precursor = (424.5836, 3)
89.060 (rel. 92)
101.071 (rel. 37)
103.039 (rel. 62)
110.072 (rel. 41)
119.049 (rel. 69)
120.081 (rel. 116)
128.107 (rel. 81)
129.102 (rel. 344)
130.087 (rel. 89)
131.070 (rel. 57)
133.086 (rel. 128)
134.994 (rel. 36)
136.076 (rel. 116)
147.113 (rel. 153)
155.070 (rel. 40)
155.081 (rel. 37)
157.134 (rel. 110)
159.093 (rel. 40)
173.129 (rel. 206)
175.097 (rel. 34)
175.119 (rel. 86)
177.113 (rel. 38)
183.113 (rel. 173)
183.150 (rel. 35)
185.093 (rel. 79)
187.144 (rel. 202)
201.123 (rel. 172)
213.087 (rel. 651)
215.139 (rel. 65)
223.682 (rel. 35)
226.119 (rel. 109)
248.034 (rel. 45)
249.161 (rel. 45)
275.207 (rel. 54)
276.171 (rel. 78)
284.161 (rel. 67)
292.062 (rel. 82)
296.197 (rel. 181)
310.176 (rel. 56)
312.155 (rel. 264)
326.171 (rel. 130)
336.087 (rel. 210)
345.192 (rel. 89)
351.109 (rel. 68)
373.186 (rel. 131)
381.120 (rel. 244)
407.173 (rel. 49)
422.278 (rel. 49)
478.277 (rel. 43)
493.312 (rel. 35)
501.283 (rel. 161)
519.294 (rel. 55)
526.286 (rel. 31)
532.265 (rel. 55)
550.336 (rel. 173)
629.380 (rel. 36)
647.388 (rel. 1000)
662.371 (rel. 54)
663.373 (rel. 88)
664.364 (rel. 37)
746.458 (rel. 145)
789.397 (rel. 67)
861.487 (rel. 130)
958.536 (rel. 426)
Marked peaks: 147.113 y1 +K; 275.207 y2 +K; 422.278 y3 +F; 493.312 y4 +A; 550.336 y5 +G; 647.388 y6 +P; 746.458 y7 +V; 861.487 y8 +D; 958.536 y9 +P; 201.123 b2 +VT; 526.286 b5 +LPD; 129.102 y1-H2O; 130.087 y1-NH3; 183.113 b2-H2O; 296.197 b3-H2O; 173.129 a2; 226.119 internal PGA; 312.155 internal PDV; 326.171 internal LPD; 373.186 internal PGAF; 501.283 internal PGAFK; 120.081 imm. F
Candidates: {"VTLPDVPGAFKK": "99%"}
Modifications: none
Molecular formula: C60H98N14O16
Protein: Threonine dehydratase, mitochondrial (ILV1, P00927)
Species: Saccharomyces cerevisiae
Order not fixed by the main ion series: V1-T2

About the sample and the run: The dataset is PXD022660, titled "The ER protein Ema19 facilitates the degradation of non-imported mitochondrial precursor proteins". The study's record names Chlamydomonas reinhardtii and Saccharomyces cerevisiae. Recorded for this sample: material: cell lysate; medium: full medium with 2% glucose; extract: GFP-Trap co-immunoprecipitation, on-bead tryptic digest. Enzyme: trypsin. Instrument used: Q Exactive HF. These are deconvoluted peaks, so an ion of higher charge, the precursor included, can appear at its 1+ m/z.